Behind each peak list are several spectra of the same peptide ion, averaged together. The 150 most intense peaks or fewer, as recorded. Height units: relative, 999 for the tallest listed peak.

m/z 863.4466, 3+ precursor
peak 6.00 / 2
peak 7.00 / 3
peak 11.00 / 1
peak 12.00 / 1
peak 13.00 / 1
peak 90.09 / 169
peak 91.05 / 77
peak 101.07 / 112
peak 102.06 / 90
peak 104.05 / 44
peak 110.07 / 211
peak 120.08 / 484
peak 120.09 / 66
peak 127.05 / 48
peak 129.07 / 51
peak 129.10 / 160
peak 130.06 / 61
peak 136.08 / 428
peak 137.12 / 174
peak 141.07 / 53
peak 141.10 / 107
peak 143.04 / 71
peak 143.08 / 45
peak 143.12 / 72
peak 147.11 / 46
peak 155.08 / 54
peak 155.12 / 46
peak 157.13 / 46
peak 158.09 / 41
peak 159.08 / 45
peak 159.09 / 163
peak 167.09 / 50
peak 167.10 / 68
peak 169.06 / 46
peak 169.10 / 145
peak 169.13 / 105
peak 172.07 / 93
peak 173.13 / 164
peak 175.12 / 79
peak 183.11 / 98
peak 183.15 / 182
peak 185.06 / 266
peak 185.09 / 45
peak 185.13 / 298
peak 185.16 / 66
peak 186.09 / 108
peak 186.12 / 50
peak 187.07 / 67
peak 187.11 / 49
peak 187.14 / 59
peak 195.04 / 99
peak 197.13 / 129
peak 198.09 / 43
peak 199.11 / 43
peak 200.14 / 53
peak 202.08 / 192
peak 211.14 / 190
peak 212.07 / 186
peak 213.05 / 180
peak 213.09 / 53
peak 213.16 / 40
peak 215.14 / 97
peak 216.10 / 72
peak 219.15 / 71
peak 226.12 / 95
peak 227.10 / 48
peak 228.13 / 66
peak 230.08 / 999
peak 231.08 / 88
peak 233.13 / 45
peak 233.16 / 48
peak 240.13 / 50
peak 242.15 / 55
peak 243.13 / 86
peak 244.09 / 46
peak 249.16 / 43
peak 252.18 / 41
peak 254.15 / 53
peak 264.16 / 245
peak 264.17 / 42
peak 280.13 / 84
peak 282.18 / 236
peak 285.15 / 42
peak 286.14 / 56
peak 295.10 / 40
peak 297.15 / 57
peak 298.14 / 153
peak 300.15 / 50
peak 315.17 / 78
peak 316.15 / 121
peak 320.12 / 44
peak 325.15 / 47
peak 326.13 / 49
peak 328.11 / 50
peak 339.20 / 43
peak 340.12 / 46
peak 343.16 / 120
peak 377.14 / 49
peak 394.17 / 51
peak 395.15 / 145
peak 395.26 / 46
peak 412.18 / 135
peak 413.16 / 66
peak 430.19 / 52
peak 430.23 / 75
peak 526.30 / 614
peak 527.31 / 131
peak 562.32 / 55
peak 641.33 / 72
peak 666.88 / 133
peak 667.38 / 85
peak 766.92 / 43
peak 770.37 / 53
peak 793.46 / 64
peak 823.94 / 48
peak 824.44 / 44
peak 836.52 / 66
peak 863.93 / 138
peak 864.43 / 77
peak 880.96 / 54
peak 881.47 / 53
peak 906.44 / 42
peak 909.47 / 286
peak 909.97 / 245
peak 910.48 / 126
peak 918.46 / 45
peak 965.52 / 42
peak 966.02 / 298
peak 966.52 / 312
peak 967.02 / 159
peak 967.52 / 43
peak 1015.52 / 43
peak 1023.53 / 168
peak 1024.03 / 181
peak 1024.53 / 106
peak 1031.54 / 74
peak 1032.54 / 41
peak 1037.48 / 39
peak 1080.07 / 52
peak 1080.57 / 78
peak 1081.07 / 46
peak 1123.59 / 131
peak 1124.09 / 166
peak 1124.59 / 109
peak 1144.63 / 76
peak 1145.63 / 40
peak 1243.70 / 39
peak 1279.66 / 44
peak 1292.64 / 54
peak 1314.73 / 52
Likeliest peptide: DNISLDLGNNAEAVILR(+10)EDMLPR(+10), probability 99%
Mods: a heavy SILAC label on R17 and a heavy SILAC label on R23
Molecular formula: C96[13C]12H182N24[15N]8O38S
Bond coverage: 16 of 22
Species: Escherichia coli
Order not fixed by the main ion series: D1-N2, A11-E12, A13-R17
Annotated peaks:
102.06  imm(E)
104.05  imm(M)
185.13  y1
202.08  a2
212.07  b2-H2O
213.05  b2-NH3
230.08  b2
231.08  b2 iso1
264.17  y2-H2O
282.18  y2
285.15  int LGN
286.14  int DLG
298.14  int SLD-H2O
300.15  int EAV
315.17  a3
316.15  int SLD
325.15  b3-H2O
326.13  b3-NH3
343.16  b3
395.26  y3
412.18  b4-H2O
413.16  b4-NH3
430.19  b4
526.30  y4
527.31  y4 iso1
641.33  y5
666.88  y11++
667.38  y11++ iso1
766.92  y13++
770.37  y6
823.94  y14++
824.44  y14++ iso1
880.96  y15++
881.47  y15++ iso1
909.47  y16++
909.97  y16++ iso1
910.48  y16++ iso2
966.02  y17++
966.52  y17++ iso1
967.02  y17++ iso2
967.52  y17++ iso3
1023.53  y18++
1024.03  y18++ iso1
1024.53  y18++ iso2
1080.07  y19++
1080.57  y19++ iso1
1081.07  y19++ iso2
1123.59  y20++
1124.09  y20++ iso1
1124.59  y20++ iso2
1243.70  y10-H2O

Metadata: The sample was prepared from Escherichia coli. These are HCD spectra.